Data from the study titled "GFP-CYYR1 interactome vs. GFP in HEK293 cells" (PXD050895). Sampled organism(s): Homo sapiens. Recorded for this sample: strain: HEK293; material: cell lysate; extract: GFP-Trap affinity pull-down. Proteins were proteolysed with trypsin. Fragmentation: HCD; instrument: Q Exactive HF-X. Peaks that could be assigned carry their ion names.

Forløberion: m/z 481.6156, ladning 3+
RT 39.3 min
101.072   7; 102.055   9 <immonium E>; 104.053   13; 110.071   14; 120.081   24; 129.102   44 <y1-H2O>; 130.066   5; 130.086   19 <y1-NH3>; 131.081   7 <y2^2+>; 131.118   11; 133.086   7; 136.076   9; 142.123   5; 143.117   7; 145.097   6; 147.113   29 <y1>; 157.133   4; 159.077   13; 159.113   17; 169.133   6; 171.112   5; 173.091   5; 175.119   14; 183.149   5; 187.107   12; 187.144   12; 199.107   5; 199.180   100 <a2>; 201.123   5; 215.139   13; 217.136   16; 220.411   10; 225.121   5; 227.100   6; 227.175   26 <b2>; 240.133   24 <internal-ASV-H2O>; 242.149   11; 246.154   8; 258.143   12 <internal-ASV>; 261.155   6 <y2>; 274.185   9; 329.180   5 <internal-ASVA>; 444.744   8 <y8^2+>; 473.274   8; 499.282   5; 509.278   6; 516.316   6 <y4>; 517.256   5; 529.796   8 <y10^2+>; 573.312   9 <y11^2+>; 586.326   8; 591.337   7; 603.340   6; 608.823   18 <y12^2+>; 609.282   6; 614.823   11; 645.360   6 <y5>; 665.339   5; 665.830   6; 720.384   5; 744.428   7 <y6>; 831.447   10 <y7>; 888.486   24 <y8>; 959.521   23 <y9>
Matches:
1) LIASVAGSVERVNK (0.99)
Chemical formula: C62H111N19O20
Monoisotopic mass: 1441.8253 Da
Mass error: -0.2 ppm
Backbone bonds with an ion: 11 of 13
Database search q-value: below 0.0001
Source protein: Exosome complex component RRP4 (EXOSC2, Q13868)
Location: 52-65
Taxon: Homo sapiens
Observed mass: 1441.825 Da
Stretches of unproven order: R11-V12